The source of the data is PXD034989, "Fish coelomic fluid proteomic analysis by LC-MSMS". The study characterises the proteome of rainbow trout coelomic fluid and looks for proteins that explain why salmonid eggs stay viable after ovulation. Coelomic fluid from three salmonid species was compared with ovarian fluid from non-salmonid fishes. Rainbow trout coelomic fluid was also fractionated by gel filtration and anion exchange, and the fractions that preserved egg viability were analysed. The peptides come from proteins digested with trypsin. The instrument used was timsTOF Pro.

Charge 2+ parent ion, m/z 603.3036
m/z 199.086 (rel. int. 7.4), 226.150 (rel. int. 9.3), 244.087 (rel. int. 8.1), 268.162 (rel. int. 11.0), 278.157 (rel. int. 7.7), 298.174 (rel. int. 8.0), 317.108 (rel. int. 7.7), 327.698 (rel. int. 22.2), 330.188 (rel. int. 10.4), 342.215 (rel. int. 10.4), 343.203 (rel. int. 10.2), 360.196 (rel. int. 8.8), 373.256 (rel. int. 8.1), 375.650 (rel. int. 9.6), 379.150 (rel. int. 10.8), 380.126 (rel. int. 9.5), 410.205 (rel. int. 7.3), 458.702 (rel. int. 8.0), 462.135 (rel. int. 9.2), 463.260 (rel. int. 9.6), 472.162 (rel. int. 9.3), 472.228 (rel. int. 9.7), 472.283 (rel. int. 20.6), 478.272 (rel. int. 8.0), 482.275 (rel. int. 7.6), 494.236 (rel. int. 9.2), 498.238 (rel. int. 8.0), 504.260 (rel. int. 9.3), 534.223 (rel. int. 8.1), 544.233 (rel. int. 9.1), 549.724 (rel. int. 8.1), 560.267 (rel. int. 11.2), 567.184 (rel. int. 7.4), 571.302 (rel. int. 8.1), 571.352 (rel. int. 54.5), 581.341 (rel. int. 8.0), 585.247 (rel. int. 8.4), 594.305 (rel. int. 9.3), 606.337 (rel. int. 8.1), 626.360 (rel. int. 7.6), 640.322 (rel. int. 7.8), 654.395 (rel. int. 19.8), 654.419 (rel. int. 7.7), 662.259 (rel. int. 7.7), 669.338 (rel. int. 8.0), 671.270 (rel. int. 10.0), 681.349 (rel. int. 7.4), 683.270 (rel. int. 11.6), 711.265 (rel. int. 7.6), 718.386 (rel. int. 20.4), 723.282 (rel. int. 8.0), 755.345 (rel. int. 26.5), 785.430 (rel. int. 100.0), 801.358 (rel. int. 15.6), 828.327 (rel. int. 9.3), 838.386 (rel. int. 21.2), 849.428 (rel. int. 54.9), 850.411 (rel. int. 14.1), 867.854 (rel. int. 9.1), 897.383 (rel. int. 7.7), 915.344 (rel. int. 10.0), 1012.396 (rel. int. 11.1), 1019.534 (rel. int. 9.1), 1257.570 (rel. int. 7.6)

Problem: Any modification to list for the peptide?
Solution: Yes (oxidation on M6).

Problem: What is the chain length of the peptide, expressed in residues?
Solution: Residue count: 11.

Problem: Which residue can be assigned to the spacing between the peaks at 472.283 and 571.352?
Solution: A difference of 99.069 is observed; it matches valine (V), residue mass 99.068.

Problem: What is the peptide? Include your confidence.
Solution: GEGIMM[Oxidation]VSIPR
ID confidence: 98%
Lower-ranked matches: none in contention

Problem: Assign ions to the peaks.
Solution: 785.430: y7-CH4SO | 849.428: y7 | 571.352: y5 | 472.283: y4 | 718.386: y6 | 1019.534: y9 | 244.087: b3 | 571.302: precursor-CH4SO++ | 298.174: int SIP